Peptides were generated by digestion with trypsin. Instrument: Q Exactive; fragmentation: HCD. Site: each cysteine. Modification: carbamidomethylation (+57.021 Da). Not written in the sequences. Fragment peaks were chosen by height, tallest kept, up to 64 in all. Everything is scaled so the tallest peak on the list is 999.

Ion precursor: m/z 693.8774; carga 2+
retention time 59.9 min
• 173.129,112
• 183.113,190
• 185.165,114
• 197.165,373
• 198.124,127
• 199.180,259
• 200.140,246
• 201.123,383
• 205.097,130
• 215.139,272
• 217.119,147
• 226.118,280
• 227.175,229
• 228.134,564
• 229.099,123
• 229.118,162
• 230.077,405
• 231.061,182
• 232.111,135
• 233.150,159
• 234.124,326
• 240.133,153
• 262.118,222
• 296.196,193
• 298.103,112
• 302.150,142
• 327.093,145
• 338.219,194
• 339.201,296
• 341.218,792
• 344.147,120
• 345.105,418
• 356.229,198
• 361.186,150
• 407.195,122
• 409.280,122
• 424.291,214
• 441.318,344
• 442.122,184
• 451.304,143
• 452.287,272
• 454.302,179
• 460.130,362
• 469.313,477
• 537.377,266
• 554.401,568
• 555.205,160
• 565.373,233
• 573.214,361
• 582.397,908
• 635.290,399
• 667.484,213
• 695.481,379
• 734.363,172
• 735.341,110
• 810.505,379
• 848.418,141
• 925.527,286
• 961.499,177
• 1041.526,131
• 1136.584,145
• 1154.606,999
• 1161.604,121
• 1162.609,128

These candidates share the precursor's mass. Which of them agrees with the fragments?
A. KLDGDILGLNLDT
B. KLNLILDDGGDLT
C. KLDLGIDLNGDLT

KLNLILDDGGDLT, candidate B.

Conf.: 0.99
Fragment matches: 215.139 (y2-H2O); 230.077 (internal-DGG); 233.150 (y2); 338.219 (b3-H2O); 339.201 (b3-NH3); 341.218 (internal-LNL); 344.147 (internal-LDD); 345.105 (internal-DDGG); 356.229 (b3); 441.318 (a4); 451.304 (b4-H2O); 452.287 (b4-NH3); 454.302 (internal-LNLI); 469.313 (b4); 554.401 (a5); 565.373 (b5-NH3); 582.397 (b5); 667.484 (a6); 695.481 (b6); 810.505 (b7); 925.527 (b8); 1136.584 (b11-H2O); 1154.606 (b11)